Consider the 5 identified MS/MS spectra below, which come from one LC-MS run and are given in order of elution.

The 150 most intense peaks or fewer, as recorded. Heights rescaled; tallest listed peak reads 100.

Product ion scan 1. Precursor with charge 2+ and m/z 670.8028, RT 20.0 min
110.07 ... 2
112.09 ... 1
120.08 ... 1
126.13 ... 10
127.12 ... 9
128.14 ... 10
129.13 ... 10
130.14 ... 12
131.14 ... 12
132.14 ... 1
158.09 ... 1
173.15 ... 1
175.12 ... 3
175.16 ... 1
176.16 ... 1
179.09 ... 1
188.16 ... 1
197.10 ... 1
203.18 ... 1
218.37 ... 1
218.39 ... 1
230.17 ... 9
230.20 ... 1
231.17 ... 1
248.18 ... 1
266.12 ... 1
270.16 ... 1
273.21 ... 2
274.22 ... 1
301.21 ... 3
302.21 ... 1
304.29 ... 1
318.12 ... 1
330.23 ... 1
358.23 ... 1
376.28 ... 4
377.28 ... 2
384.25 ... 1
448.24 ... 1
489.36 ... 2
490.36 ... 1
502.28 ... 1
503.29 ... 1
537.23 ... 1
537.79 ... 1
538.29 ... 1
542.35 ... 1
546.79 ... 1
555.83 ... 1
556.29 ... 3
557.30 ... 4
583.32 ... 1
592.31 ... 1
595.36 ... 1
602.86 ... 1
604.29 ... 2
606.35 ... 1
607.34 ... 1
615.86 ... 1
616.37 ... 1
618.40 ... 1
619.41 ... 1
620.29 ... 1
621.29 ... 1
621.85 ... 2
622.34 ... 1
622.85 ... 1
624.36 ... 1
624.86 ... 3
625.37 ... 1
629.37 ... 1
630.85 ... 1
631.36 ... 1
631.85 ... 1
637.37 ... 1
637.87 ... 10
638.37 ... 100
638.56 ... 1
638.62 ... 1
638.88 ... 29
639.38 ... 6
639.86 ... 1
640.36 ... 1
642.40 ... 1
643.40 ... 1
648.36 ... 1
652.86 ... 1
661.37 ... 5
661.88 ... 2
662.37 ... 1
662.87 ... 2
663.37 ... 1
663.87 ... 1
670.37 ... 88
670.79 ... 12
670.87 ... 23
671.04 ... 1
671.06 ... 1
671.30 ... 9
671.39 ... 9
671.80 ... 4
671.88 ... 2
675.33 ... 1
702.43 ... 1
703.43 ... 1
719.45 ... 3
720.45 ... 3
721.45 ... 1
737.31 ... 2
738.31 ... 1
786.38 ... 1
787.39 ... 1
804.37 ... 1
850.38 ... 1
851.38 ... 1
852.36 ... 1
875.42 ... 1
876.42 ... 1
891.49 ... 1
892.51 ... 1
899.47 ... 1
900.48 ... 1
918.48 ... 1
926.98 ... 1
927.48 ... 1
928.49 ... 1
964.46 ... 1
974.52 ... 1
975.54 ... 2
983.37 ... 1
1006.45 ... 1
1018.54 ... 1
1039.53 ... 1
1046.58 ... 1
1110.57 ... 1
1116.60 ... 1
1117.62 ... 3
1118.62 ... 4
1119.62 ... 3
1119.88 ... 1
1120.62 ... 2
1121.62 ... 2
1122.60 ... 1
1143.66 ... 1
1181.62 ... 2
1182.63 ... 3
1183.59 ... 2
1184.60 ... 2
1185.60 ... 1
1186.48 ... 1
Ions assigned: y1 +R (175.12) | y4 +AMC(cam) (537.23) | y6 +AE (737.31) | y8 +MD (983.37) | b1 +(tmt)-Q (358.23) | b3 +MD (604.29) | b4 +A (675.33) | b5 +E (804.37) | b6 +A (875.42) | b7 +M (1006.45) | y1-NH3 (158.09) | y2-NH3 (318.12) | a1 (330.23) | imm R-NH3 (112.09) | tag ion (230.17) | reporter ion (126.13) | reporter ion (127.12) | reporter ion (128.14) | reporter ion (129.13) | reporter ion (130.14) | reporter ion (131.14) | reporter ion iso1 (132.14) | tag ion iso1 (231.17) | y6 iso1 (738.31) | b6 iso1 (876.42)
Sequences that fit:
1) (tmt)-QMDAEAMC(cam)R	90%
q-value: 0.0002
Probable second peptide in the scan: (tmt)-AM(ox)GDTEIK(tmt) [z=2] - y1 (376.28) | b2 (448.24) | y2 (489.36) | y3 (618.40) | b4 (620.29) | y4 (719.45) | b6 (850.38) | y6 (891.49)

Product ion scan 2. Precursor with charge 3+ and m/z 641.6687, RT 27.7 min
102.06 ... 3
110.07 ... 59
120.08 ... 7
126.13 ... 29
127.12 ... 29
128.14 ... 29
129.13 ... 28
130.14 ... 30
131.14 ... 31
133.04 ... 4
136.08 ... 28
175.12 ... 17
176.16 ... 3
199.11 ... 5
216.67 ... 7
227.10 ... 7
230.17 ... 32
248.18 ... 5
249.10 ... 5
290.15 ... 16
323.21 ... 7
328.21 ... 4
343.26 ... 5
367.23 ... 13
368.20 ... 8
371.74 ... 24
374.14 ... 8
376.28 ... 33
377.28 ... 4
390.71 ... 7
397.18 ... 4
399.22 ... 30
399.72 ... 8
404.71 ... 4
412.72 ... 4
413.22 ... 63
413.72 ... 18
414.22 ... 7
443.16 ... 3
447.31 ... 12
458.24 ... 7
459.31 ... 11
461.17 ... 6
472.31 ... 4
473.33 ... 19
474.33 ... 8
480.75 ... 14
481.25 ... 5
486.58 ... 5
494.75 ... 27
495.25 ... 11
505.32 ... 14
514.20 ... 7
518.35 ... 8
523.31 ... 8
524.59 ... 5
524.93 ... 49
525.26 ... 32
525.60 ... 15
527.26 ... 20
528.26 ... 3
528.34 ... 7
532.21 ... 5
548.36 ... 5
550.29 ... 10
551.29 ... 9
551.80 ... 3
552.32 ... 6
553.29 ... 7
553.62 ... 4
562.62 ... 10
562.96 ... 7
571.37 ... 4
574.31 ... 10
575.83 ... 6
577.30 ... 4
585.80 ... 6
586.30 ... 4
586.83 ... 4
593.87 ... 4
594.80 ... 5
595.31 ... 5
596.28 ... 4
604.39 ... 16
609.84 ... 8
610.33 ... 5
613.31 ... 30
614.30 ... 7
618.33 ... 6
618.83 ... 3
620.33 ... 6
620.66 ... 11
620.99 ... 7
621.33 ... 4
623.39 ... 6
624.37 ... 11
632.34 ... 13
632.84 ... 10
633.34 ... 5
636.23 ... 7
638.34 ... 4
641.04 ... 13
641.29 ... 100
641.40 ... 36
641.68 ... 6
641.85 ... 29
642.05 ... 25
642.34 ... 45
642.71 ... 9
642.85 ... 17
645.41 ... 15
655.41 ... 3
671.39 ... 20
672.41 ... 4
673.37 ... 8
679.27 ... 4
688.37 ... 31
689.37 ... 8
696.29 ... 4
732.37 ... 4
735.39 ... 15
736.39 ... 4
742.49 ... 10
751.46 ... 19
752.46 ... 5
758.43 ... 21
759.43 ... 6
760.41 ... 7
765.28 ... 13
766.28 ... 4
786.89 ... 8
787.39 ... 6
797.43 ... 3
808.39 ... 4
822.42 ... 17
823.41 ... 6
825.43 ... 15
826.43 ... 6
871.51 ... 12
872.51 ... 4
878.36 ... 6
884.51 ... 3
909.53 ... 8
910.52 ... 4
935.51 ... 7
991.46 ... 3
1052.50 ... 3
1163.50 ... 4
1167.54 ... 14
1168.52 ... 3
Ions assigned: y1 +K(tmt) (376.28) | y2 +M(ox) (523.31) | y3 +D (638.34) | y4 +P (735.39) | y4(2+) (368.20) | y5 +S (822.42) | y6 +I (935.51) | b1 +(tmt)-I (343.26) | b4 +C(cam)AN (688.37) | b5 +H (825.43) | b5(2+) (413.22) | b6(2+) +Y (494.75) | b8(2+) +IS (594.80) | y2-CH4SO (459.31) | y3-H2O (620.33) | y4-CH4SO (671.39) | y5-CH4SO (758.43) | y6-CH4SO (871.51) | b5-NH3 (808.39) | b5-NH3(2+) (404.71) | b8-H2O(2+) (585.80) | a5 (797.43) | HYI internal (414.22) | NHYI internal (528.26) | imm H (110.07) | imm C(cam) (133.04) | imm Y (136.08) | tag ion (230.17) | reporter ion (126.13) | reporter ion (127.12) | reporter ion (128.14) | reporter ion (129.13) | reporter ion (130.14) | reporter ion (131.14) | y1 iso1 (377.28) | b5(2+) iso1 (413.72) | b6(2+) iso1 (495.25) | b8-H2O(2+) iso1 (586.30) | b4 iso1 (689.37) | y4 iso1 (736.39) | y5-CH4SO iso1 (759.43) | b5 iso1 (826.43) | y6-CH4SO iso1 (872.51)
Sequences that fit:
1) (tmt)-IC(cam)ANHYISPDM(ox)K(tmt)	99%
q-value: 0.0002
Probable second peptide in the scan: (tmt)-INK(tmt)EC(cam)C(cam)HGDLLEC(cam)ADDR [z=4] - y1 (175.12) | y2 (290.15) | y6 (765.28) | y7 (878.36) | y8 (991.46) | y10 (1163.50)

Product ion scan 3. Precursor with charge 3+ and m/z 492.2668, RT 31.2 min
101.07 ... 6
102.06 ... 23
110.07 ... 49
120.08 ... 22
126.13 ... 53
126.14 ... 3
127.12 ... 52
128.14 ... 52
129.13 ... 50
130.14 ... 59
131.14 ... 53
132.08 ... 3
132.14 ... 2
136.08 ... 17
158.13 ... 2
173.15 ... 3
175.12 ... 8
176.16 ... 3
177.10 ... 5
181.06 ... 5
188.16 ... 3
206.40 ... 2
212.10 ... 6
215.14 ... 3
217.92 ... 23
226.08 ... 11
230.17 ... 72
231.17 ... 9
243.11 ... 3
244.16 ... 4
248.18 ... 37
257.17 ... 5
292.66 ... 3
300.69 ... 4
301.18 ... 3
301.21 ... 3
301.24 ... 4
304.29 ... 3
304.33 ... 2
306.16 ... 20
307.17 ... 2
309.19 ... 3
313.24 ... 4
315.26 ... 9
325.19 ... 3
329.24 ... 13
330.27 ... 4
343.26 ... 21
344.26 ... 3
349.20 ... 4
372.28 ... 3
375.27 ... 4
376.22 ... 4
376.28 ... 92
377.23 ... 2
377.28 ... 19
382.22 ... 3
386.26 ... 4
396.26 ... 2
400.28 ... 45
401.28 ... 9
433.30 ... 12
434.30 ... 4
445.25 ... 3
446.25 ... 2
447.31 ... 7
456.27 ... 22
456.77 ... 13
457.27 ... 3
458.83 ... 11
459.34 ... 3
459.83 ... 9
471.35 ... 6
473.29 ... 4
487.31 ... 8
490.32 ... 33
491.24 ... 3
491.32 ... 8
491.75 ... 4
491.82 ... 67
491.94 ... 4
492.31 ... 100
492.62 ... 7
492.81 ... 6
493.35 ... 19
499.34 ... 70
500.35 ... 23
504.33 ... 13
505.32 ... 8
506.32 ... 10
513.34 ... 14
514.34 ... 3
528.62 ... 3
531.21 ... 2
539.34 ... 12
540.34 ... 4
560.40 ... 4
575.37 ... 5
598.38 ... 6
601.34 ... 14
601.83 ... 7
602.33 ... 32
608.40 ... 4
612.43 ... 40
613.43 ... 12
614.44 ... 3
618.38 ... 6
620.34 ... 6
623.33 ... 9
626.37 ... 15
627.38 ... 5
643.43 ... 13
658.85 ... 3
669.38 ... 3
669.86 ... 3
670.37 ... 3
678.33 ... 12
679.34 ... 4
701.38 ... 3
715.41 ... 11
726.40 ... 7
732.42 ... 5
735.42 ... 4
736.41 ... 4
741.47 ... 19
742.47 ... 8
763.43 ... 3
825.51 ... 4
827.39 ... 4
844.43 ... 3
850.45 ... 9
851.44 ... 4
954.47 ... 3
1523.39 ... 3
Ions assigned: y1 +K(tmt) (376.28) | y2 +E (505.32) | y3 +D (620.34) | b1 +(tmt)-L (343.26) | b2 +Y (506.32) | b3 +Y (669.38) | b4 +G (726.40) | y2-H2O (487.31) | y2-H2O(2+) (244.16) | y3-H2O (602.33) | a1 (315.26) | imm E (102.06) | imm Y (136.08) | tag ion (230.17) | reporter ion (126.13) | reporter ion (127.12) | reporter ion (128.14) | reporter ion (129.13) | reporter ion (130.14) | reporter ion (131.14) | reporter ion iso1 (132.14) | tag ion iso1 (231.17) | b1 iso1 (344.26) | y1 iso1 (377.28)
Sequences that fit:
1) (tmt)-LYYGEDEK(tmt)	99%
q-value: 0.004

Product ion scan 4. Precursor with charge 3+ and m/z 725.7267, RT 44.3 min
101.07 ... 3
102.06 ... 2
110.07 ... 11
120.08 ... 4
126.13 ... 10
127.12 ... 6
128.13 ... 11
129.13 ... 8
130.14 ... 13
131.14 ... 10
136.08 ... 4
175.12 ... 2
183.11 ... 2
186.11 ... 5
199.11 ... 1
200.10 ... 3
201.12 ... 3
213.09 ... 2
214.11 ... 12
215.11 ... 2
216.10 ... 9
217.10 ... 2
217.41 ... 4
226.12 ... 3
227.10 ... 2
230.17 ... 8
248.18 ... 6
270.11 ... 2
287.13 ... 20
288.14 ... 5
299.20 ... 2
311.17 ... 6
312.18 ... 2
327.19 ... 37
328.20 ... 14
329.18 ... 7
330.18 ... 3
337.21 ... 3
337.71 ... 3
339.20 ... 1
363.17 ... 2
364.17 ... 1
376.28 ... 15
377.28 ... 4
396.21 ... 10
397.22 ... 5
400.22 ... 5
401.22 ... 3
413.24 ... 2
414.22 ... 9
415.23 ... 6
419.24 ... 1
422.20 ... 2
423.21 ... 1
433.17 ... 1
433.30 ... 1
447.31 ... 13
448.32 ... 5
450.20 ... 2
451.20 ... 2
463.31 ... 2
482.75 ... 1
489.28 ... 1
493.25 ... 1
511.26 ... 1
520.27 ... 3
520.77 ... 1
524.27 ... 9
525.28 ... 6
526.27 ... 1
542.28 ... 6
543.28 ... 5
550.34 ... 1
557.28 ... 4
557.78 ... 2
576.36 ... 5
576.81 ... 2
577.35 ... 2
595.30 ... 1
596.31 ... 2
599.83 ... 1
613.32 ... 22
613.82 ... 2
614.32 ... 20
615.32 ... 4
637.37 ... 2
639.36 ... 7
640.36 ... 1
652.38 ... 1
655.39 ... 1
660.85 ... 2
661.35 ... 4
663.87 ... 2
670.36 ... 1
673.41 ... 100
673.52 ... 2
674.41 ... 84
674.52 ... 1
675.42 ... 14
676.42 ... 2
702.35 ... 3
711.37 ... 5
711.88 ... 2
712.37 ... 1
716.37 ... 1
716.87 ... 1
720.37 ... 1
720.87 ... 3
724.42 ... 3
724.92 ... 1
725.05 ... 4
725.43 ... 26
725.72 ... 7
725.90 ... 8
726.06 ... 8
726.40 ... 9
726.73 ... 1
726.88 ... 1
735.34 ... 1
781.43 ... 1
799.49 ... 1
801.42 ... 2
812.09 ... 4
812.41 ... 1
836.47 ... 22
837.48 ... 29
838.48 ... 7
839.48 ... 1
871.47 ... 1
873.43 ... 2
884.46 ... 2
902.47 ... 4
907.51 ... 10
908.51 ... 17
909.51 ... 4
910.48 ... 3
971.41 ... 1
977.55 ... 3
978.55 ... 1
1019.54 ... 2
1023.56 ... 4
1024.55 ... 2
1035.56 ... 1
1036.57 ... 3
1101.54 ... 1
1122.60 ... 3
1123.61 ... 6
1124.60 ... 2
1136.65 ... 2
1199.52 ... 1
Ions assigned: y1 +R (175.12) | y6 (781.43) | y7 +E (910.48) | y8 +I (1023.56) | y9 +L (1136.65) | b4 (702.35) | b5 +V (801.42) | b6 +T (902.47) | b7(2+) +H (520.27) | b8(2+) +L (576.81) | b6-H2O (884.46) | b7-H2O(2+) (511.26) | p(3+) (725.72) | imm Q (101.07) | imm E (102.06) | imm H (110.07) | tag ion (230.17) | reporter ion (126.13) | reporter ion (127.12) | reporter ion (128.13) | reporter ion (129.13) | reporter ion (130.14) | reporter ion (131.14) | b7(2+) iso1 (520.77) | p(3+) iso1 (726.06) | p(3+) iso2 (726.40) | p(3+) iso3 (726.73) | y8 iso1 (1024.55)
Sequences that fit:
1) (tmt)-DDLEVTHLIEEHQLVR	90%
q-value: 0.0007

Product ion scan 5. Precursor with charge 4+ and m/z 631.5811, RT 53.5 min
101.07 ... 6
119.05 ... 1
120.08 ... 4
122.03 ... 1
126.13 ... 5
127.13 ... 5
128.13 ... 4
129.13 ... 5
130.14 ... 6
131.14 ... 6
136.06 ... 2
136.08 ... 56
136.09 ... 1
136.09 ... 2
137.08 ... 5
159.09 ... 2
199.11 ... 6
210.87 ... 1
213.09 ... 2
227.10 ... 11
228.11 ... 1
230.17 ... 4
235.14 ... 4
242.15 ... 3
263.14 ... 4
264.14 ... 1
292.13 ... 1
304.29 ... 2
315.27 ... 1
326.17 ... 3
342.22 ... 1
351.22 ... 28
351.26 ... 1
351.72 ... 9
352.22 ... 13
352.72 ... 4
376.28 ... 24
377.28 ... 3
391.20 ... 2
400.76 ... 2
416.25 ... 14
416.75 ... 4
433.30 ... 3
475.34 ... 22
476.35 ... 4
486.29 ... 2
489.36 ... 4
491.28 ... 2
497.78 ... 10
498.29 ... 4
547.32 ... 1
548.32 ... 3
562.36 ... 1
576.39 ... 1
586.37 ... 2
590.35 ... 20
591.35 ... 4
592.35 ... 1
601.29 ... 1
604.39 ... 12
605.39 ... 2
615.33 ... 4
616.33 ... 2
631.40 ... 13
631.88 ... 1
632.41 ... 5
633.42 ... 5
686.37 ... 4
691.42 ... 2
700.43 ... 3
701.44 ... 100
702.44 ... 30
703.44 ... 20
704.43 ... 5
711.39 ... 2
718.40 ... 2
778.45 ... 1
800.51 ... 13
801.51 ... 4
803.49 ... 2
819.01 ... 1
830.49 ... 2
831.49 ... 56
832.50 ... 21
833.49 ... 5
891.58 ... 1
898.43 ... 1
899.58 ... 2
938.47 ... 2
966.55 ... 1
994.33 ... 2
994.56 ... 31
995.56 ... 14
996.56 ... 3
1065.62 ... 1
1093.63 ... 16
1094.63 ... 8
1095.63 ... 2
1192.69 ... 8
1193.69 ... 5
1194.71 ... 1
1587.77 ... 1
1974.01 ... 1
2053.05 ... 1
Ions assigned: y1 +K(tmt) (376.28) | y2 +L (489.36) | y3 +S (576.39) | y4 +D (691.42) | y5 +S (778.45) | y6 +C(cam) (938.47) | b2 +(tmt)-QQ (486.29) | b3 +E (615.33) | b4 +A (686.37) | b6 +PD (898.43) | imm Q (101.07) | imm F (120.08) | imm W (159.09) | tag ion (230.17) | reporter ion (126.13) | reporter ion (127.13) | reporter ion (128.13) | reporter ion (129.13) | reporter ion (130.14) | reporter ion (131.14) | y1 iso1 (377.28) | b3 iso1 (616.33)
Sequences that fit:
1) (tmt)-QQEAPDLFQWLC(cam)SDSLK(tmt)	90%
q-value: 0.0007
Probable second peptide in the scan: (tmt)-FNVLQYVVPEVK(tmt) [z=3] - y2 (475.34) | b2 (491.28) | b3 (590.35) | y3 (604.39) | y4 (701.44) | b4 (703.44) | y5 (800.51) | b5 (831.49) | b6 (994.56) | b7 (1093.63) | b8 (1192.69)

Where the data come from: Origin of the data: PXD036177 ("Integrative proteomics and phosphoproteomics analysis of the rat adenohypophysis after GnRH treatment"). Species: Rattus norvegicus. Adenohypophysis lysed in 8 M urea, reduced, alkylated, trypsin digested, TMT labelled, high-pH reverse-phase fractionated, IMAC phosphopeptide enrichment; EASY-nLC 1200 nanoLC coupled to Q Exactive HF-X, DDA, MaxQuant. Recorded for this sample: material: adenohypophysis; multiplexed conditions: negative control and GnRH (gonadorelin) treated. Digested with trypsin. Acquired with HCD fragmentation.